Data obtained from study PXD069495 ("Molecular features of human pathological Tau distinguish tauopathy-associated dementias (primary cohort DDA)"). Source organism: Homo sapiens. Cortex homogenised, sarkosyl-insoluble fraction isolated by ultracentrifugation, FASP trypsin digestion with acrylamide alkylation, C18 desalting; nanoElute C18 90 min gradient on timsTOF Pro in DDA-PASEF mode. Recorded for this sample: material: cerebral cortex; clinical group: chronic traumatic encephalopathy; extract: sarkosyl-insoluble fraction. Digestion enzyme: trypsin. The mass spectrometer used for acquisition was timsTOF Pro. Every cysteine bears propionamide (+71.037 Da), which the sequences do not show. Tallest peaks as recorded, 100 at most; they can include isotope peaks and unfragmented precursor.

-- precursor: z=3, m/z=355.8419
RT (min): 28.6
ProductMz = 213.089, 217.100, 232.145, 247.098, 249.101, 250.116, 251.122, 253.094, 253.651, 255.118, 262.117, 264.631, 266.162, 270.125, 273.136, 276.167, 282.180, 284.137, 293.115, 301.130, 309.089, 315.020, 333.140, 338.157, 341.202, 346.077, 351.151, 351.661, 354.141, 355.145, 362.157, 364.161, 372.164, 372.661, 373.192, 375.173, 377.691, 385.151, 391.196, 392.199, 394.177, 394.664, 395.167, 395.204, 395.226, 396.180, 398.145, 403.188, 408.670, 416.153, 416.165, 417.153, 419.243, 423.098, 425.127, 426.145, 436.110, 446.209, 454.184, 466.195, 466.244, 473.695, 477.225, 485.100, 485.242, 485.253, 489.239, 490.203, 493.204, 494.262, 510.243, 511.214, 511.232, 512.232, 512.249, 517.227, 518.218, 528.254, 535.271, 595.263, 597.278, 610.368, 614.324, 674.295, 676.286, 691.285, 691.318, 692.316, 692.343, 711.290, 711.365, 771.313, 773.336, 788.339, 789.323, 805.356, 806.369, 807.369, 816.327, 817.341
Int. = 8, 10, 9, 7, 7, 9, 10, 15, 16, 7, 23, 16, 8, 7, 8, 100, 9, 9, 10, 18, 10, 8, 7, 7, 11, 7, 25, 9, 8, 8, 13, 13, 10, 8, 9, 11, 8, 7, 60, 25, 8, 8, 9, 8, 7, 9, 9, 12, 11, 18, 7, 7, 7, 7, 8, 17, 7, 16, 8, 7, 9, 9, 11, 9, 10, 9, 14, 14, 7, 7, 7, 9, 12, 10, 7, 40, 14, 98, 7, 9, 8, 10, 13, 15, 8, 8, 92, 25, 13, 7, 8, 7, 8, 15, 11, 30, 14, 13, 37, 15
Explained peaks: y4²⁺ at 264.631, y2 at 276.167, int(HDT) at 354.141, y3 at 391.196, y3+i at 392.199, y6-H2O²⁺ at 394.177, y6-NH3²⁺ at 394.664, y6²⁺ at 403.188, b7²⁺ at 446.209, y4-H2O at 510.243, y4-NH3 at 511.232, y4 at 528.254, y5-NH3 at 674.295, y5 at 691.318, y5+i at 692.316, b6-NH3 at 773.336, y6-NH3 at 788.339, y6 at 805.356
Best hit: LFNYHDTR (99%)
PTMs: none; Elemental formula: C48H68N14O14; Theoretical neutral mass: 1064.5039 Da; Precursor mass error: -0.1 ppm; Matched intensity: 39%; Protein: Septin-11 (SEPTIN11, Q9NVA2); Protein's organism: Homo sapiens; Observed mass: 1064.504 Da; Specificity: one end was not made by the enzyme; Order not shown by the fragments: L1-F2